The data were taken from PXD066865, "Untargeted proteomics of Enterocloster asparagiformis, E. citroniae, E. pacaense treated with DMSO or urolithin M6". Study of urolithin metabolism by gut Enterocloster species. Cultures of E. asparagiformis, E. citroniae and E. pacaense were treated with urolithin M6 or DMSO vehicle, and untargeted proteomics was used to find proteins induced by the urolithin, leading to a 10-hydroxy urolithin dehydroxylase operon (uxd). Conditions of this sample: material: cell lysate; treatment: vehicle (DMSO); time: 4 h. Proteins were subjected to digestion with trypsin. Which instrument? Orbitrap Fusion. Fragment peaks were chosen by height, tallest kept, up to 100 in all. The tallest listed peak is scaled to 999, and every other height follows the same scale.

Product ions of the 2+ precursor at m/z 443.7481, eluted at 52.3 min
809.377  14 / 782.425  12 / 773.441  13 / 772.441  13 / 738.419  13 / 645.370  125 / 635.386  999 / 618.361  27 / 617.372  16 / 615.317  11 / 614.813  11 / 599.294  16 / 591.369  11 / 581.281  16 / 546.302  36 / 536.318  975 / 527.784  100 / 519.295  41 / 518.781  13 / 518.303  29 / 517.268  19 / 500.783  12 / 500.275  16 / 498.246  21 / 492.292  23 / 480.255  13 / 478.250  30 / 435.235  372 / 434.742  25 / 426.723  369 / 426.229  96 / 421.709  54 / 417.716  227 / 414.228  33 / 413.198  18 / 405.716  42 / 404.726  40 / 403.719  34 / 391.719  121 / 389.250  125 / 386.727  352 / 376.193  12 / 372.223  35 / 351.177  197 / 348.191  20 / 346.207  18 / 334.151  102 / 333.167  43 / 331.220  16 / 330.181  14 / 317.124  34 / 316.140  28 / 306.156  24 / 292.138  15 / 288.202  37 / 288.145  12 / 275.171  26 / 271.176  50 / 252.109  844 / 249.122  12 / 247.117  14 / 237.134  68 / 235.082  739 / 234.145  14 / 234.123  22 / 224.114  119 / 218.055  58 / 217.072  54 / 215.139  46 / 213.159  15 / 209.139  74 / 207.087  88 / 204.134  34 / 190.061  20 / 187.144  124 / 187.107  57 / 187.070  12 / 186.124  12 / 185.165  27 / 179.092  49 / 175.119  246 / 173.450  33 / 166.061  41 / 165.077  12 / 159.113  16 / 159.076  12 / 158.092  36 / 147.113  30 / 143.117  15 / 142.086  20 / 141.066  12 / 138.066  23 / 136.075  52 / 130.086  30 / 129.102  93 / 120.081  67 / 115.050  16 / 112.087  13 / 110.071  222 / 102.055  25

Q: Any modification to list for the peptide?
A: The answer is no.

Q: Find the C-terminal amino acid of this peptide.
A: R (arginine).

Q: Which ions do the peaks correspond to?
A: imm H (110.07); imm R-NH3 (112.09); imm F (120.08); y1-NH3 (158.09); y1 (175.12); int(TL-CO) (187.14); int(HV-CO) (209.14); int(TL) (215.14); a2 (224.11); b2-NH3 (235.08); int(HV) (237.13); int(FT) (249.12); b2 (252.11); y2-NH3 (271.18); y2 (288.20); int(VFT-H2O) (330.18); b3-H2O (333.17); b3-NH3 (334.15); int(VFT) (348.19); b3 (351.18); y3-NH3 (372.22); y6^2+ (386.73); y3 (389.25); prec-H2O^2+ (434.74); prec-NH3^2+ (435.24); b4 (498.25); y4-H2O (518.30); y4-NH3 (519.30); y4 (536.32); b5-H2O (581.28); b5 (599.29); y5-H2O (617.37); y5-NH3 (618.36); y5 (635.39); y6 (772.44); y6 M+1 (773.44)

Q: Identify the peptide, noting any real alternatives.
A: NHVFTLR - 0.99